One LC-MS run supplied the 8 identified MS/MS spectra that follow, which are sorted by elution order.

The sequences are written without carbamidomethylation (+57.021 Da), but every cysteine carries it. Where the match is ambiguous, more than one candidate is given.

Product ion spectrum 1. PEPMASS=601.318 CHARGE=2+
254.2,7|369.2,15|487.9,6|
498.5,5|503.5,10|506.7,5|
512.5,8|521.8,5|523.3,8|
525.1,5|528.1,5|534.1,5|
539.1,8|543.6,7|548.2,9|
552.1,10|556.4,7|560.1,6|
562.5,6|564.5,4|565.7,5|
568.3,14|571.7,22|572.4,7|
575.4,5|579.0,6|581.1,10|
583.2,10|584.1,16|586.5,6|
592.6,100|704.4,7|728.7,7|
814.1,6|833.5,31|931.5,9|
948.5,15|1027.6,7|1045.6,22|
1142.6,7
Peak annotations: {"y7": 704.4, "y8 +E": 833.5, "y9 +D": 948.5, "y10 +P": 1045.6, "y10^2": 523.3, "b2 +RP": 254.2, "b3 +D": 369.2, "y9-NH3": 931.5, "b5-NH3": 568.3, "prec-H2O^2": 592.6}
Interpretation: RPDESKGVASR
Assignment confidence: near certain, 99%

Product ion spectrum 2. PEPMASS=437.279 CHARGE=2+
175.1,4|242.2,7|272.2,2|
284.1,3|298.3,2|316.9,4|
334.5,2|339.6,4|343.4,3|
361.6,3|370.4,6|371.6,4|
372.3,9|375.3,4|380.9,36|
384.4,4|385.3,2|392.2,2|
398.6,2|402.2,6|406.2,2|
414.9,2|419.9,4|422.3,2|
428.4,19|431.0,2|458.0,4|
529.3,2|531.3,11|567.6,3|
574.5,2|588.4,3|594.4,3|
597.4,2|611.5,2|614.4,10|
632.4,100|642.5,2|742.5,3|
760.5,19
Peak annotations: {"y1 +R": 175.1, "y3 +KV": 402.2, "y4 +E": 531.3, "y5 +T": 632.4, "y6 +K": 760.5, "y6^2": 380.9, "b2 +IK": 242.2, "b3 +T": 343.4, "y5-H2O": 614.4, "y6-H2O": 742.5, "prec-H2O^2": 428.4}
Interpretation: IKTEKVR
Assignment confidence: near certain, 98%

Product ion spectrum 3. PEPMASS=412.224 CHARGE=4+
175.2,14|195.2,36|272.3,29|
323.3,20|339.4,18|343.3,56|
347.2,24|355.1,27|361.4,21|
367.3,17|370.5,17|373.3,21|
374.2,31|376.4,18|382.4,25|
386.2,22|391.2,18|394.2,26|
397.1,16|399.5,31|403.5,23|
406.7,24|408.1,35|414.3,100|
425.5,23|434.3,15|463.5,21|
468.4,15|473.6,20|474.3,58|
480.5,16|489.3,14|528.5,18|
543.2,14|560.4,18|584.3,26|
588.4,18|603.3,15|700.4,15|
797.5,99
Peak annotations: {"y1 +R": 175.2, "y2 +P": 272.3, "y3 +T": 373.3, "y4 +T": 474.3, "y5 +E": 603.3, "y6 +P": 700.4, "y7 +P": 797.5, "y7^2": 399.5, "y8^2 +K": 463.5, "y10^2 +GH": 560.4, "y10^3": 374.2, "b3 +RAD": 343.3, "b4 +A": 414.3, "b6 +LG": 584.3, "b7^2 +H": 361.4, "b8^2 or b12^3": 425.5, "prec-H2O^4": 408.1}
Interpretation: RADALGHKPPETTPR
Assignment confidence: near certain, 99%

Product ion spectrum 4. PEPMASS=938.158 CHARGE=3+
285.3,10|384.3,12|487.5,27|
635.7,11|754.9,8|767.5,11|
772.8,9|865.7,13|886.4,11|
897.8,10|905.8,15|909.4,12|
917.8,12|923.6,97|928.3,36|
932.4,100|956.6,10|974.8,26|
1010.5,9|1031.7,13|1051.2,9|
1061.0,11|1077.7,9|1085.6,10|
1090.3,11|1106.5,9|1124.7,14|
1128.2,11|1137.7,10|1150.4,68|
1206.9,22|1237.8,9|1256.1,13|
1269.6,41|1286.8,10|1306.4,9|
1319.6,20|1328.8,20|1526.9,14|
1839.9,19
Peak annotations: {"y8": 886.4, "y9^2 +S": 487.5, "y12 +PSE": 1286.8, "y18^2": 923.6, "y19^2 +T": 974.8, "y22^3 +PRD": 772.8, "y25^2 +QVL": 1328.8, "b3 +GVQ": 285.3, "b4 +V": 384.3, "b8": 865.7, "b11 +TAS": 1124.7, "b12 +L": 1237.8, "b15 +STT": 1526.9, "b18 +PSE": 1839.9, "y9-NH3": 956.6, "y10-NH3": 1085.6, "y12-NH3": 1269.6, "b15-H2O^2": 754.9, "b26^2 or y25-H2O^2": 1319.6, "prec-H2O^3": 932.4}
Interpretation: GVQVLPRDTASLSTTPSESPRAQATSR
Assignment confidence: near certain, 99%

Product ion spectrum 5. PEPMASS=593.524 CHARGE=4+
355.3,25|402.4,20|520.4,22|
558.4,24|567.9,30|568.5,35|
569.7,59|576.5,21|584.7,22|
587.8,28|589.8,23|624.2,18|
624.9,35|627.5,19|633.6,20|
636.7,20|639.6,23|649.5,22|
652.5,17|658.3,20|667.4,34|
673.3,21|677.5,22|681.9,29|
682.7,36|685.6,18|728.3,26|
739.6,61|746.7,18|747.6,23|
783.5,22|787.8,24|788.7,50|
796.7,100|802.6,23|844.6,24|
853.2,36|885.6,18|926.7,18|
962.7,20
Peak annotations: {"y6^2": 402.4, "y9^2 +TDD": 567.9, "y10^2 +I": 624.2, "y11^2 +D": 681.9, "y12^2 +D": 739.6, "y13^2 +N": 796.7, "y14^2 +I": 853.2, "y15^2 +F": 926.7, "b6": 667.4}
Interpretation: SSCNAFINDDITDDIRCAKR
Assignment confidence: very likely, 90%

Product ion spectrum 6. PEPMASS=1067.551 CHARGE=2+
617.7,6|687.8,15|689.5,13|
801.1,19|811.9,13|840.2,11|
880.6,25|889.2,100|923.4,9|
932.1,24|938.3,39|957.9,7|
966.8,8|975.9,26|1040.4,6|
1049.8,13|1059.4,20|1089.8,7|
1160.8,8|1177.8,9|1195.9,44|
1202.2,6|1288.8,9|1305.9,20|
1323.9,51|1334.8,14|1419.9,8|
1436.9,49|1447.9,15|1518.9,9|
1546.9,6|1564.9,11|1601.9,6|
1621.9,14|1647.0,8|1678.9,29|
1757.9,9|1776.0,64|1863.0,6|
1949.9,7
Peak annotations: {"y6": 687.8, "y10": 1195.9, "y11 +Q": 1323.9, "y12 +L": 1436.9, "y13 +Q": 1564.9, "y14 +G": 1621.9, "y15 +G": 1678.9, "y15^2": 840.2, "y16 +P": 1776.0, "y17 +S": 1863.0, "y17^2": 932.1, "y18 +S": 1949.9, "y18^2": 975.9, "b13": 1334.8, "b14 +L": 1447.9, "b15 +A": 1518.9, "b16 +Q": 1647.0, "y9-NH3": 1049.8, "y10-H2O": 1177.8, "y11-H2O": 1305.9, "y13-H2O": 1546.9, "y16-H2O": 1757.9, "y17-H2O^2": 923.4, "y18-H2O^2": 966.8, "y14^2 or b9": 811.9, "y12-NH3 or a14": 1419.9}
Interpretation: ALSSPGGQLQEEHLAQALER
Assignment confidence: near certain, 99%

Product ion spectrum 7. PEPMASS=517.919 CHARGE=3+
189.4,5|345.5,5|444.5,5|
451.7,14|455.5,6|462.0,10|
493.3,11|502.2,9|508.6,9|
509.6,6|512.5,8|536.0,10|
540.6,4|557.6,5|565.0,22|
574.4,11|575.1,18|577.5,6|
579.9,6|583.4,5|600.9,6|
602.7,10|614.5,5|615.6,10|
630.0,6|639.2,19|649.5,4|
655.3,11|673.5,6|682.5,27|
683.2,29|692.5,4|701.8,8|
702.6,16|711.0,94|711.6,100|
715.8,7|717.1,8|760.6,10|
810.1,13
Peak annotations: {"y4": 444.5, "y5 +L": 557.6, "y6 +G": 614.5, "y8^2 +RM": 451.7, "y9^2 +D": 508.6, "y10^2 +M": 574.4, "y11^2 +E": 639.2, "y12^2 +S": 682.5, "y13^2 +G": 711.0, "b5": 536.0, "y12-H2O^2": 673.5, "y13-H2O^2": 701.8}
Interpretation: MGSEMDRMGLVLGR
Assignment confidence: near certain, 99%

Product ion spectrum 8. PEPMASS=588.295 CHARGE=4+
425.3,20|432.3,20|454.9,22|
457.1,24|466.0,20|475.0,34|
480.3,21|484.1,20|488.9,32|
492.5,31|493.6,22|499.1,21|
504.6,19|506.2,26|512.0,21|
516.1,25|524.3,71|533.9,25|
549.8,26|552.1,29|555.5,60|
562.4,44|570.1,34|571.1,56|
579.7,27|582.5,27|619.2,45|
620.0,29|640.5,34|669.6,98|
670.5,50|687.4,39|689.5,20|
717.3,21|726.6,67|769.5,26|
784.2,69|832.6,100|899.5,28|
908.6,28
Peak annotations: {"y4": 562.4, "y7^2 +SVD": 432.3, "y8^2 +L": 488.9, "y10^2 +NF": 619.2, "y12^2 +IT": 726.6, "y13^2 +D": 784.2, "y14^2 +P": 832.6, "y14^3": 555.5, "b4": 425.3, "b5 +V": 524.3, "b6 +Y": 687.4, "b8 +PD": 899.5}
Interpretation: SHTVVYPDITNFLSVDCRAR
Assignment confidence: near certain, 99%

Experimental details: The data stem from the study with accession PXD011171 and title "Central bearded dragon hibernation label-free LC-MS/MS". The sample under study is from Pogona vitticeps. Tissue homogenized in RIPA buffer with protease inhibitors, trypsin digestion, nanoLC C18 60 min gradient, Orbitrap Fusion Lumos positive DDA, HCD with ion-trap MS2, label-free quantification, Mascot search. The digest was prepared with trypsin. Acquisition instrument: Orbitrap Fusion Lumos. Fragment tolerance: 0.5 m/z.